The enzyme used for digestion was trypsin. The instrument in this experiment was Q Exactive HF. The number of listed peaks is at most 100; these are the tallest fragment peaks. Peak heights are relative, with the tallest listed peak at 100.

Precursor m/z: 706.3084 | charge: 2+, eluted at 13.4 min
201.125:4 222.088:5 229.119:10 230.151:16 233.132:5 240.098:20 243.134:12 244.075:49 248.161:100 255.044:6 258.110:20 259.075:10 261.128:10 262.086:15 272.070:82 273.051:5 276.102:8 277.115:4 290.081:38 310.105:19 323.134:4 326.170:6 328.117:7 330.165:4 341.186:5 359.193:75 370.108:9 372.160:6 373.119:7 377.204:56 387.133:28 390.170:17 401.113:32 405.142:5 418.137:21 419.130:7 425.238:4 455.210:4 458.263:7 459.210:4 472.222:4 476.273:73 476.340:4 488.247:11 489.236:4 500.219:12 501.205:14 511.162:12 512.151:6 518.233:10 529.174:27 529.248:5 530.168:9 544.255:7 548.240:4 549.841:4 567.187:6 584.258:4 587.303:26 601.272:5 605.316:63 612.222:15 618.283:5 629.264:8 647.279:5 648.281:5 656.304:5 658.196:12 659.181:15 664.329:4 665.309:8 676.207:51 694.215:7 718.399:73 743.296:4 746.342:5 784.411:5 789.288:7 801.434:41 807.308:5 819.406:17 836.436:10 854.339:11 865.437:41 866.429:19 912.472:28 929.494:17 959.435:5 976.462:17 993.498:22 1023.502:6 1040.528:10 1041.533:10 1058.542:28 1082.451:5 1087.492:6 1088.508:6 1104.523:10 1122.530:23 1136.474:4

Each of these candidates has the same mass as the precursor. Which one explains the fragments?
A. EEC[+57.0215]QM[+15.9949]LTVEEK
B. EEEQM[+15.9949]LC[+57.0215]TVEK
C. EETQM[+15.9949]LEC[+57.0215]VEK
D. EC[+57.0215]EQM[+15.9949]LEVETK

D, that is, EC[+57.0215]EQM[+15.9949]LEVETK. A count of matched b and y ions gives 8 for A, 2 for B, 1 for C and 11 for D.

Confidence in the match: 99%
Assigned peaks: 248.161 = y2 | 272.070 = b2-H2O | 359.193 = y3-H2O | 476.273 = y4 | 718.399 = y6 | 605.316 = y5 | 377.204 = y3 | 676.207 = b5-H2O | 865.437 = y7 | 801.434 = y7-CH4SO | 290.081 = b2 | 401.113 = b3-H2O | 387.133 = int. EQM[+15.9949]-H2O | 1058.542 = y9-CH4SO | 529.174 = b4-H2O | 587.303 = y5-H2O | 1122.530 = y9 | 993.498 = y8 | 418.137 = int. C[+57.0215]EQ | 240.098 = int. EQ-H2O | 258.110 = int. EQ | 929.494 = y8-CH4SO | 390.170 = int. M[+15.9949]LE | 976.462 = y8-NH3 | 230.151 = y2-H2O | 262.086 = a2 | 243.134 = int. LE | 488.247 = y8-H2O²⁺ | 1104.523 = y9-H2O | 229.119 = int. EV | 518.233 = int. EQM[+15.9949]L | 261.128 = int. M[+15.9949]L | 276.102 = int. QM[+15.9949] | 458.263 = y4-H2O | 694.215 = b5 | 789.288 = b6-H2O | 372.160 = int. M[+15.9949]LE-H2O | 405.142 = int. EQM[+15.9949] | 233.132 = int. M[+15.9949]L-CO | 807.308 = b6 | 489.236 = int. M[+15.9949]LEV | 201.125 = int. EV-CO | 459.210 = int. EVET | 330.165 = int. VET